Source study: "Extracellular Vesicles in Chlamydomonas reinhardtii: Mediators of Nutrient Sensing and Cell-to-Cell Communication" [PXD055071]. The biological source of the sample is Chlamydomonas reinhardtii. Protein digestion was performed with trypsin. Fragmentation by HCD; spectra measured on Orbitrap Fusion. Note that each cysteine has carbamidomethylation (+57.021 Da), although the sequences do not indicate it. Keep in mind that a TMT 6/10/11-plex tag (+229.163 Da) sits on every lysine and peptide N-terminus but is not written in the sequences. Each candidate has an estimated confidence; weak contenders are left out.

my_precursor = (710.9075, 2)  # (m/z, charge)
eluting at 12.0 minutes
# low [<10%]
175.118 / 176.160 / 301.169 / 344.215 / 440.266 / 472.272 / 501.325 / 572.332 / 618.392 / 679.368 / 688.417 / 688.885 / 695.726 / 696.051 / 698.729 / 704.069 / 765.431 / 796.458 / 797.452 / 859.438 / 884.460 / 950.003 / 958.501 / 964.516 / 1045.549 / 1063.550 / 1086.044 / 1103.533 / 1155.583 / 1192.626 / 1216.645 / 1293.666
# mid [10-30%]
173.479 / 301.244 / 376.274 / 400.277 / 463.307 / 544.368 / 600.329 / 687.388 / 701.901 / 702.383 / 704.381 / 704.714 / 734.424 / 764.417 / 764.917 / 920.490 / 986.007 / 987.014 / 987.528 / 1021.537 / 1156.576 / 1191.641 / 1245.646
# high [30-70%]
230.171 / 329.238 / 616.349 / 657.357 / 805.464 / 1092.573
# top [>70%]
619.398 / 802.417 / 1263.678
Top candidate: VATDAN[Deamidated]GVSK (99%)
Explained intensity: 55%
Observed mass: 1419.800 Da
What each peak is: 376.27 y1; 463.31 y2; 619.40 y4; 734.42 y5; 805.46 y6; 920.49 y7; 1021.54 y8; 1092.57 y9; 329.24 b1; 400.28 b2; 501.33 b3; 616.35 b4; 687.39 b5; 802.42 b6; 859.44 b7; 958.50 b8; 1045.55 b9; 544.37 y3-H2O; 301.24 a1; 701.90 precursor-H2O++; 702.38 precursor-NH3++; 230.17 intact tag